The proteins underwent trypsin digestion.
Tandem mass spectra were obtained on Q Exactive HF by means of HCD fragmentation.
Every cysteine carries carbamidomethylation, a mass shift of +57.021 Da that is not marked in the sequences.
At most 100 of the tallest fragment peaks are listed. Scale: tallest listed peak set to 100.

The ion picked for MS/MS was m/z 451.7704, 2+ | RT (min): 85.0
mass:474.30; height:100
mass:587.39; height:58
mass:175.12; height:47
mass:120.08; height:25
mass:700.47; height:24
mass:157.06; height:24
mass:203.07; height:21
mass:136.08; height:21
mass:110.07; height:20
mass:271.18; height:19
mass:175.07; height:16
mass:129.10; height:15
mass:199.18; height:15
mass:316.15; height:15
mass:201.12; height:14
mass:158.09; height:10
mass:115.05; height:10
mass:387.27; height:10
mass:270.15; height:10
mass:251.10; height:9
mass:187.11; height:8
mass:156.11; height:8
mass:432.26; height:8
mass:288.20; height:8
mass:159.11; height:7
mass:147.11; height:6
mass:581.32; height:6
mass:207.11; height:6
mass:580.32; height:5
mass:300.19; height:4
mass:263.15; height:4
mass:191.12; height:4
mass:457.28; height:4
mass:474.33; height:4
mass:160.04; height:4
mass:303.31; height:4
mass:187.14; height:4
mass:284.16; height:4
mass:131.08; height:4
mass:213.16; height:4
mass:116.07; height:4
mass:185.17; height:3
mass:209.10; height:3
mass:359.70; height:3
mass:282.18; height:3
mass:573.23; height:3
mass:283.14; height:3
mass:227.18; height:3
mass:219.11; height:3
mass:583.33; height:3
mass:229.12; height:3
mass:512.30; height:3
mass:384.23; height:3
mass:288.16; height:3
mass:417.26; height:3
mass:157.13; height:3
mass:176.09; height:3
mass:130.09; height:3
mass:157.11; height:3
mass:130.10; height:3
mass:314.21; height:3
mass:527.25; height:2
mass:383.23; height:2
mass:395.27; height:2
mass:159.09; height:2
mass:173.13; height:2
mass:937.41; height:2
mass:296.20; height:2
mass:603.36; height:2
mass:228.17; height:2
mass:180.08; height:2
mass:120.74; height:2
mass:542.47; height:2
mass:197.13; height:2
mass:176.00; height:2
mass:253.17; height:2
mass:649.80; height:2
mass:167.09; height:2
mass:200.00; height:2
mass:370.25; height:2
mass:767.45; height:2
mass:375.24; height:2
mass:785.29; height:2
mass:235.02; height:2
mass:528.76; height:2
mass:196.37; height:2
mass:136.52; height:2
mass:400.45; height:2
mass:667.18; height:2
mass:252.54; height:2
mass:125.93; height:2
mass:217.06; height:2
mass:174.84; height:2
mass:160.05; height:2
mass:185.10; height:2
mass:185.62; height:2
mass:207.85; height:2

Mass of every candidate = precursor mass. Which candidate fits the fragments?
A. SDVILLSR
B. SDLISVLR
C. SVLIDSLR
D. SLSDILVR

The answer is B. Counting the matched b and y ions gives 4 for A, 8 for B, 6 for C and 4 for D.

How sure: 0.99
Assigned peaks: 157.11 (y1-H2O), 158.09 (y1-NH3), 159.11 (internal SV-CO), 173.13 (internal IS-CO), 175.07 (a2), 175.12 (y1), 185.17 (internal VL-CO), 187.11 (internal SV), 199.18 (internal LI-CO), 201.12 (internal IS), 203.07 (b2), 213.16 (internal VL), 227.18 (internal LI), 229.12 (internal DL), 271.18 (y2-NH3), 282.18 (internal ISV-H2O), 288.16 (a3), 288.20 (y2), 296.20 (internal LIS-H2O), 300.19 (internal ISV), 314.21 (internal LIS), 316.15 (b3), 370.25 (y3-NH3), 387.27 (y3), 457.28 (y4-NH3), 474.30 (y4), 587.39 (y5), 700.47 (y6)